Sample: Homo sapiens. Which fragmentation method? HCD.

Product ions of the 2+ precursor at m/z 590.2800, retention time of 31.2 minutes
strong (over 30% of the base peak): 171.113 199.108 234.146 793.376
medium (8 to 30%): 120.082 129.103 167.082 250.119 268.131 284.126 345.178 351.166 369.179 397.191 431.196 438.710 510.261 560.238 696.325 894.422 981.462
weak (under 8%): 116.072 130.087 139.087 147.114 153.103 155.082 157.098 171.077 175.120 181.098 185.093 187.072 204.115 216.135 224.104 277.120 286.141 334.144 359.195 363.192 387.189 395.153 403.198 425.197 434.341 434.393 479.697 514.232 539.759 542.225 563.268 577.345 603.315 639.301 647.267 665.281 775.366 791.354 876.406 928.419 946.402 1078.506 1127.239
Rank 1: TPSTPGEFESK
Confidence: 99%
Intensity explained: 80%
Cleavages seen: 10 of 10
Precursor neutral mass: 1178.545 Da
Stretches of unproven order: none
Labelled peaks:
793.376,y7
234.146,y2
171.113,a2
199.108,b2
268.131,b3-H2O
397.191,y7++
894.422,y8
981.462,y9
560.238,PGEFE internal
129.103,y1-H2O
284.126,PGE internal
696.325,y6
369.179,b4-H2O
510.261,y4
438.710,y8-H2O++
167.082,PS-H2O internal
120.082,immonium F
431.196,PGEF internal
345.178,y3-H2O
185.093,PS internal
286.141,b3
775.366,y7-H2O
181.098,b2-H2O
147.114,y1
539.759,y10++
277.120,EF internal
155.082,PG internal
216.135,y2-H2O
639.301,y5
647.267,PGEFES internal
1078.506,y10
130.087,y1-NH3
363.192,y3
928.419,b9-H2O
157.098,PS-CO internal
387.189,b4
187.072,GE internal
876.406,y8-H2O
359.195,a4
334.144,GEF internal